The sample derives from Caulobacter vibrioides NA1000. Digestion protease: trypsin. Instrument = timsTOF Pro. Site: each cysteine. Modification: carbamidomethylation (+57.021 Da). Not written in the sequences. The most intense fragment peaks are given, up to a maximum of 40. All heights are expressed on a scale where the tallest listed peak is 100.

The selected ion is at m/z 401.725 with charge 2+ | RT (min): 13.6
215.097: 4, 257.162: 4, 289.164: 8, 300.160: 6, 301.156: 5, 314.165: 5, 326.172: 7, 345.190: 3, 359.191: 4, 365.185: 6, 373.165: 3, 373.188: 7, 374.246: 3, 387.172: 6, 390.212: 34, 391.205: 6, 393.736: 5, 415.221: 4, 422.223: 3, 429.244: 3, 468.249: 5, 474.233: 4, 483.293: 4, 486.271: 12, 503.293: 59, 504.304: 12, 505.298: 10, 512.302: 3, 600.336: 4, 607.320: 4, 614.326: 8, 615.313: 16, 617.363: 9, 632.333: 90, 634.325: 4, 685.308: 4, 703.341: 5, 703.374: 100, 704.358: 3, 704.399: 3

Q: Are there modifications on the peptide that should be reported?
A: None to report.

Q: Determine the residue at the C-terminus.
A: Arginine, i.e. R.

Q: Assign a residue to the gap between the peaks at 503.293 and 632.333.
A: Subtraction gives 129.040, which matches the residue mass of glutamate (E) (129.043).

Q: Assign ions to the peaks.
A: y3 at 289.16, y4 at 390.21, y5 at 503.29, y6 at 632.33, y7 at 703.37, b3 at 300.16, y4-NH3 at 373.19, y5-NH3 at 486.27, y6-H2O at 614.33, y6-NH3 at 615.31, int(AELT) at 415.22

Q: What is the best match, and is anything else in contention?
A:
- VAELTGGR	0.99

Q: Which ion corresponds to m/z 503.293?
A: Identity of m/z 503.293: y5 - the last 5 residues (LTGGR), charge 1+.

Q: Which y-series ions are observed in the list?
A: y3, y4, y5, y6 and y7.

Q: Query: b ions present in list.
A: b3.